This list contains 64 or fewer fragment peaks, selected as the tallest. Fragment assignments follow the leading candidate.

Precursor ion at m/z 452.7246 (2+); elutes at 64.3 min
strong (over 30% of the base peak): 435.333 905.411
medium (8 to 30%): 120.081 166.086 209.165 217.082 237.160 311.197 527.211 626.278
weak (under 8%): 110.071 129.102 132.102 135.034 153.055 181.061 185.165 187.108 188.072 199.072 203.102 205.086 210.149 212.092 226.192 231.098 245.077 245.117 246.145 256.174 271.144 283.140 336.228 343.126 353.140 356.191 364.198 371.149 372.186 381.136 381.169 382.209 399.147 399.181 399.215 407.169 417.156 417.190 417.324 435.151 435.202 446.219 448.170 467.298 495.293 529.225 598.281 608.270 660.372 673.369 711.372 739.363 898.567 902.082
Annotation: y1 (132.102), y6 (660.372), b2 (245.077), b5 (527.211), b6 (626.278), b6-H2O (608.270), a2 (217.082), a6 (598.281), Imm-F (120.081)
Ranking: {"DENAPVFL": "tentative"}
Neutral mass: 903.435 Da

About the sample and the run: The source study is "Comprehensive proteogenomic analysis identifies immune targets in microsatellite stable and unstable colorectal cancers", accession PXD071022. The biological source of the sample is Homo sapiens. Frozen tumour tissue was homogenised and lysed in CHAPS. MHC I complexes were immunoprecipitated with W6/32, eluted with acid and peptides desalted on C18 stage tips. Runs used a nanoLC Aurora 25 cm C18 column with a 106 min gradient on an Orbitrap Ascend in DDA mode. Digestion enzyme: none used. Measurements were performed with Orbitrap Ascend as the instrument.